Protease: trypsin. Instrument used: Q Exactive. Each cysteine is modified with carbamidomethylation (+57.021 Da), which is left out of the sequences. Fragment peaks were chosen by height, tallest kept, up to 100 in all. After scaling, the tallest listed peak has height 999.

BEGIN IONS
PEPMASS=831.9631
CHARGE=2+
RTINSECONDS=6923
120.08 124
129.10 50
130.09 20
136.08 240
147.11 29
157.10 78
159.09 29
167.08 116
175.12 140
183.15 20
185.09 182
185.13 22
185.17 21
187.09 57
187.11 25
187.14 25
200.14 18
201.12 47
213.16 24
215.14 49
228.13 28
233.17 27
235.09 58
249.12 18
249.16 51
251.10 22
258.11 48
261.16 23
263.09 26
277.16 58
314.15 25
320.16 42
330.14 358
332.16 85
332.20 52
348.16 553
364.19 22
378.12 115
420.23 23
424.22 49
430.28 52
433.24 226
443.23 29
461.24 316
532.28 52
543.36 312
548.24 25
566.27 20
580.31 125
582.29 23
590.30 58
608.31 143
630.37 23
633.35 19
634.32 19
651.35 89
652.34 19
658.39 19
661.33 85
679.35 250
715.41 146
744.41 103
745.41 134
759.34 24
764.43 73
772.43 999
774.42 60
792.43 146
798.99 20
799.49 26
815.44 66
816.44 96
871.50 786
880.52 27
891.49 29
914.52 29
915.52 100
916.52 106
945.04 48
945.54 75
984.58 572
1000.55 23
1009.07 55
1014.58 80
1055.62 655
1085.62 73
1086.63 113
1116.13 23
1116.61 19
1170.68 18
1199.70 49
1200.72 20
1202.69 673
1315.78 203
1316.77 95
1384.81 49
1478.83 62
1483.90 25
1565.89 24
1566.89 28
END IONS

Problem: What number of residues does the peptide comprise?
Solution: 16 residues in total.

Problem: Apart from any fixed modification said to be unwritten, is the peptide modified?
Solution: No reportable modification.

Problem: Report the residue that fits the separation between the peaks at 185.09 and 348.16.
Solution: Spacing 163.07 -> tyrosine (Y), residue mass 163.06.

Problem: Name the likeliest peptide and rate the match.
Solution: {"PSYLFALVGGDLGVVR": "high"}

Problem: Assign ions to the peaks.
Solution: 120.08 F immonium, 136.08 Y immonium, 157.10 a2, 167.08 b2-H2O, 175.12 y1, 185.09 b2, 185.13 internal AL, 185.17 internal LV-CO, 213.16 internal LV, 233.17 internal LF-CO, 249.16 internal YL-CO, 251.10 internal SY, 261.16 internal LF, 277.16 internal YL, 320.16 a3, 330.14 b3-H2O, 332.20 internal LFA, 348.16 b3, 364.19 internal SYL, 424.22 internal YLF, 430.28 y4, 433.24 a4, 443.23 b4-H2O, 461.24 b4, 543.36 y5, 580.31 a5, 590.30 b5-H2O, 608.31 b5, 651.35 a6, 658.39 y6, 661.33 b6-H2O, 679.35 b6, 715.41 y7, 764.43 a7, 772.43 y8, 774.42 b7-H2O, 792.43 b7, 871.50 y9, 891.49 b8, 984.58 y10, 1055.62 y11, 1202.69 y12, 1315.78 y13, 1478.83 y14

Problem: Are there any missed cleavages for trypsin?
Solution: Missed sites: 0.

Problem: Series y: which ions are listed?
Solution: y1, y4, y5, y6, y7, y8, y9, y10, y11, y12, y13 and y14.

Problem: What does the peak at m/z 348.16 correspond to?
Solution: m/z 348.16 is identified as b3, representing the first 3 residues (PSY), charge 1+.